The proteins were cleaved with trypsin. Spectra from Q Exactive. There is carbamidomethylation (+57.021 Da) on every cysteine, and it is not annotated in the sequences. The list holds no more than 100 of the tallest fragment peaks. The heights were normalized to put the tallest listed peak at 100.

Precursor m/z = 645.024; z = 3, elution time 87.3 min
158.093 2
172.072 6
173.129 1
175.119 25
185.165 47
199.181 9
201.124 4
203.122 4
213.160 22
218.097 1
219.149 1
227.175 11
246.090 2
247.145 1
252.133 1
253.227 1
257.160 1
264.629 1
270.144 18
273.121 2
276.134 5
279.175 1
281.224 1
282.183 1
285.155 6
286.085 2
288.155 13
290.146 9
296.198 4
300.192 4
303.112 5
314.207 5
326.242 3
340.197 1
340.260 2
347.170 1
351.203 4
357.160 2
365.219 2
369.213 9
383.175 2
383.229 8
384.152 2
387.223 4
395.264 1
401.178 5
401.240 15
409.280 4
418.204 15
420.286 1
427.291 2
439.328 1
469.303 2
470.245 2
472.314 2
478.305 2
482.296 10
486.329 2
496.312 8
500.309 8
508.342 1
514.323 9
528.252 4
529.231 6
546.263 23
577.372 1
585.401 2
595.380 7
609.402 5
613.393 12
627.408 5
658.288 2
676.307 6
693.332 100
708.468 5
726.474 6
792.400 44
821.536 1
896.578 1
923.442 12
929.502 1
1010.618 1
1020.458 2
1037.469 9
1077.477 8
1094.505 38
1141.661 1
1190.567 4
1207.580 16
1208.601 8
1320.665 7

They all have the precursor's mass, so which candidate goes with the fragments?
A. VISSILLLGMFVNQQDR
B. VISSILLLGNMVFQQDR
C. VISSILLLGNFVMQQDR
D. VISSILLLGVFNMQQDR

VISSILLLGNMVFQQDR, labeled B. Count of matched b and y ions: 15 for A, 20 for B, 17 for C and 15 for D.

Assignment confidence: 0.99
Labelled peaks:
ion	m/z
y1-NH3	158.093
int GN	172.072
int IS-CO	173.129
y1	175.119
a2	185.165
int IL-CO	199.181
int IS	201.124
b2	213.160
int NM-CO	218.097
int VF-CO	219.149
int IL	227.175
int NM	246.090
int VF	247.145
y4-H2O++	264.629
int ISS-H2O	270.144
y2-NH3	273.121
int FQ	276.134
b3-H2O	282.183
int LGN	285.155
int ISS	288.155
y2	290.146
int SIL-H2O	296.198
b3	300.192
int GNM	303.112
int SIL	314.207
int ILL	340.260
y5++	347.170
b4-H2O	369.213
b4	387.223
y3-NH3	401.178
int ISSI	401.240
y3	418.204
int SILL	427.291
a5	472.314
b5-H2O	482.296
b5	500.309
y4-H2O	528.252
y4-NH3	529.231
y4	546.263
a6	585.401
b6-H2O	595.380
b6	613.393
y5-NH3	676.307
y5	693.332
b7-H2O	708.468
b7	726.474
y6	792.400
b9	896.578
y7	923.442
b10	1010.618
y8-NH3	1020.458
y9-NH3	1077.477
y9	1094.505
b11	1141.661
y10-NH3	1190.567
y10	1207.580
y11	1320.665